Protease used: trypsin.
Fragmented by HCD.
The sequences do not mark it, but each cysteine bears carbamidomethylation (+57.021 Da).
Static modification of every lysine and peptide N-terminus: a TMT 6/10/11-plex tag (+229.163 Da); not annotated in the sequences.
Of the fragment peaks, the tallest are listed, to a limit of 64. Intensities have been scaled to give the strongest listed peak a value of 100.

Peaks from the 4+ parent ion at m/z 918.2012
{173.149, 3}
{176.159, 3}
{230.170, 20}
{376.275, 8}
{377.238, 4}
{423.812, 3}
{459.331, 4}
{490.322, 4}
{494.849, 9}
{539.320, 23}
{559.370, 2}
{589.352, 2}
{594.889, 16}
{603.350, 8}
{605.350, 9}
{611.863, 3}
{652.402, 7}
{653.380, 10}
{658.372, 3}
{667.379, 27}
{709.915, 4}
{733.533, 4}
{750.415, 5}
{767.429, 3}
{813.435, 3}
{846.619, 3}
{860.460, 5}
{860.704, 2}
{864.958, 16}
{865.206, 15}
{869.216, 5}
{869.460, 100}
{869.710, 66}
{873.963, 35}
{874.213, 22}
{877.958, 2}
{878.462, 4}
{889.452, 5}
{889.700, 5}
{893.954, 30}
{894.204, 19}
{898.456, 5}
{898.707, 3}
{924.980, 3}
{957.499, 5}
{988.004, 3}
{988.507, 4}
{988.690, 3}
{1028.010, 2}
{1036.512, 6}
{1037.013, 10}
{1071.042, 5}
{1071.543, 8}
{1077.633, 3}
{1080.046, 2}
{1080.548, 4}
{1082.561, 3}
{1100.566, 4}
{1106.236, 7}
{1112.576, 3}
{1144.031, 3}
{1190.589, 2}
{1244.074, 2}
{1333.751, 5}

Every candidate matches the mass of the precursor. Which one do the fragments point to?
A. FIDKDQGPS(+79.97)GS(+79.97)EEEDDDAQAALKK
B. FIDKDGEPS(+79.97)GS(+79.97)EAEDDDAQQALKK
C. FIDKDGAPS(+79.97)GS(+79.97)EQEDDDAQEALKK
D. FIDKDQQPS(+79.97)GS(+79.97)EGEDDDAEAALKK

Choose D, FIDKDQQPS(+79.97)GS(+79.97)EGEDDDAEAALKK. Ion matches (b and y): 13 for A, 10 for B, 12 for C and 22 for D.

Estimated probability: 99%
Ions assigned: y1 +K 376.275, y2 +K 733.533, y3 +L 846.619, y3(2+) 423.812, y4(2+) +A 459.331, y5 +A 988.690, y5(2+) 494.849, y6(2+) +E 559.370, y7(2+) +A 594.889, y8(2+) +D 652.402, y9(2+) +D 709.915, y10(2+) +D 767.429, y12(2+) +GE 860.460, y13(2+) +E 924.980, b1 +F 377.238, b2 +I 490.322, b3 +D 605.350, b5 +KD 1077.633, b5(2+) 539.320, b6(2+) +Q 603.350, b7 +Q 1333.751, b7(2+) 667.379, y15-H3PO4(2+) 988.004, b7-H2O(2+) 658.372, b9-H3PO4(2+) 750.415, intact tag 230.170, y15-H3PO4(2+) iso1 988.507